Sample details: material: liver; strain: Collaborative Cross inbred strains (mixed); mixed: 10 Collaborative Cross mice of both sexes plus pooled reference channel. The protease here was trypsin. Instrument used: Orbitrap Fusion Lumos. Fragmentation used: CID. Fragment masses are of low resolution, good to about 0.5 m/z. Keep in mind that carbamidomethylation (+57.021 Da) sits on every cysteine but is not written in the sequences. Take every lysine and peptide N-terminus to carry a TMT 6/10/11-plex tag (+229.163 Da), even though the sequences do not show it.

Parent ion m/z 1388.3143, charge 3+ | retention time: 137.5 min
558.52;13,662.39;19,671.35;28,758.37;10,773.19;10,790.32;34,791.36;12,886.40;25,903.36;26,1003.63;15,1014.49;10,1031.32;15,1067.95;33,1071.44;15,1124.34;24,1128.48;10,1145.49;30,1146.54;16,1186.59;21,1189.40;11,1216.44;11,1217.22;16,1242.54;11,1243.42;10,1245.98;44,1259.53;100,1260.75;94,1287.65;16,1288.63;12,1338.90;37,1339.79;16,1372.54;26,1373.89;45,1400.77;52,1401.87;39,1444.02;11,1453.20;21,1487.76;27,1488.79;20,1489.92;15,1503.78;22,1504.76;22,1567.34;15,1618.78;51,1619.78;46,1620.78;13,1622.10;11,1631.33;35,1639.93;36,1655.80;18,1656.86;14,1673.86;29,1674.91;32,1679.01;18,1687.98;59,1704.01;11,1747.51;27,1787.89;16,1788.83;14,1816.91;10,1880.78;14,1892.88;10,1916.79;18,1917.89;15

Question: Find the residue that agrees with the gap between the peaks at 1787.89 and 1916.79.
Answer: The gap equals 128.90 and corresponds to glutamate (E), which has a residue mass of 129.04.

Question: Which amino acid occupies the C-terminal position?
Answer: Arginine [R].

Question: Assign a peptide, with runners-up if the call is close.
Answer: {"QEALSQGQDTLSWNEIQNCIDMINNQIQEENDR": 0.99}

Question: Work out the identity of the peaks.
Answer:
662.39 y5
790.32 y6
903.36 y7
1031.32 y8
1145.49 y9
1259.53 y10
1372.54 y11
1503.78 y12
1618.78 y13
1003.63 y16²⁺
1067.95 y17²⁺
1124.34 y18²⁺
1245.98 y20²⁺
1338.90 y21²⁺
671.35 b4
758.37 b5
1071.44 b8
1186.59 b9
1287.65 b10
1400.77 b11
1487.76 b12
1673.86 b13
1787.89 b14
1916.79 b15
1216.44 b19²⁺
1880.78 b30²⁺
773.19 y6-NH3
1014.49 y8-NH3
1128.48 y9-NH3
1242.54 y10-NH3
1655.80 b13-H2O
886.40 b6 or y7-NH3
791.36 y6 M+1
1146.54 y9 M+1
1243.42 y10-NH3 M+1
1288.63 b10 M+1
1401.87 b11 M+1
1488.79 b12 M+1
1504.76 y12 M+1
1619.78 y13 M+1
1656.86 b13-H2O M+1
1674.91 b13 M+1
1788.83 b14 M+1
1917.89 b15 M+1